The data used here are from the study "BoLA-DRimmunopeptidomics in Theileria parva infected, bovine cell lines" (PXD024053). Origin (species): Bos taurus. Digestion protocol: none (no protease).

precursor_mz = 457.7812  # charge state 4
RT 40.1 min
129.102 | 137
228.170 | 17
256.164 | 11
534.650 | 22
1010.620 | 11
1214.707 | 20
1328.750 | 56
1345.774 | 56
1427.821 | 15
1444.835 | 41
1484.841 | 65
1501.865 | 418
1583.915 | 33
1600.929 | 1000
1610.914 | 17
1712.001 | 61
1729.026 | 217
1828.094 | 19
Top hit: VKVGVNGFGRIGRLVTR, probability 90%
Modified residues: none
Error: +0.1 ppm
Explained intensity: 92%
Cleavages seen: 5 of 16
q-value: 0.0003
Fragment annotation: y15 at 1600.929; y14 at 1501.865; y16 at 1729.026; y14-NH3 at 1484.841; y16-NH3 at 1712.001; y12-NH3 at 1328.750; y12 at 1345.774; y13 at 1444.835; y15-NH3 at 1583.915; y11-NH3 at 1214.707; precursor at 1828.094; b2 at 228.170; y13-NH3 at 1427.821; y9-NH3 at 1010.620; int. VGV at 256.164